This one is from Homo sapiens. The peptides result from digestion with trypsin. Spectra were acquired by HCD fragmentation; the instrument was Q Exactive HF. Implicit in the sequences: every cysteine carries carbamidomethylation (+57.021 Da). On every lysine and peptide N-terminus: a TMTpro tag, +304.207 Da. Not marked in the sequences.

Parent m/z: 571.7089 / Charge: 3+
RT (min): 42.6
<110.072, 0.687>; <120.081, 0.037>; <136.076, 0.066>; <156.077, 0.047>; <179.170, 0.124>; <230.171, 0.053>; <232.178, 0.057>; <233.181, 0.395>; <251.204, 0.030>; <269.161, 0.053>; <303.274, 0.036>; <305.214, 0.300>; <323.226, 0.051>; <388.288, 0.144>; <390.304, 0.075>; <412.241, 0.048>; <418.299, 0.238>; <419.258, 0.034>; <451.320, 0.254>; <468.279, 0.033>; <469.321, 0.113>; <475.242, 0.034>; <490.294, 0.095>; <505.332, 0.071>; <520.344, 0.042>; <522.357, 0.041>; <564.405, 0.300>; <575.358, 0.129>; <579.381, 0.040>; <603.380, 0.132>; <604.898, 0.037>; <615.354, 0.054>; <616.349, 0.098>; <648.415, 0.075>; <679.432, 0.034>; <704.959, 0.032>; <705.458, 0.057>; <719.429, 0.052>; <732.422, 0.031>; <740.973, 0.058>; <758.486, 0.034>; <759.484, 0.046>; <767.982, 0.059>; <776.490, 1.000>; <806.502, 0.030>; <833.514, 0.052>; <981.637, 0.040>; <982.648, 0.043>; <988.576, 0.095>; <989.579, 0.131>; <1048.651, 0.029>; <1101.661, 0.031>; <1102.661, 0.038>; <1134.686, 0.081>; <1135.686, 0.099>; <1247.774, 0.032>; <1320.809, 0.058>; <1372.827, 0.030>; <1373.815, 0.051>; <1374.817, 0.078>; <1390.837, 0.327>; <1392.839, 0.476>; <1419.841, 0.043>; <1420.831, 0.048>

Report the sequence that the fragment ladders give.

Given a precursor m/z of 571.7089 and a charge of 3+, the neutral mass equals 1712.105 Da.

For the y series, read from the C-terminus and start from water plus a proton (19.018):
y1 451.320: +432.302 = K(+304.21)
y2 564.405: +113.085 = L/I
y3 679.432: +115.027 = D
y4 776.490: +97.058 = P
Final y -> MH+: 936.62 = residues left unassigned

b-ion series, N-terminus onward, starting at 1.007 (a proton):
b1 418.299: +417.292 = L/I with the terminal +304.21
b2 505.332: +87.033 = S

Between the cleavages of b 505.332 and y 776.490, by the precursor mass: 432.30 = K(+304.21)

Result: ISKPDLK, 1712.102 Da (calculated). Telling L from I takes more than these masses.

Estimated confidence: 0.99
Fragment assignments:
* 776.490 = y4
* 305.214 = cleaved tag
* 564.405 = y2
* 451.320 = y1
* 418.299 = b1
* 575.358 = b5 2+
* 469.321 = b3 2+
* 390.304 = a1
* 648.415 = y6 2+
* 505.332 = b2
* 604.898 = y5 2+
* 679.432 = y3
* 732.422 = SKPD internal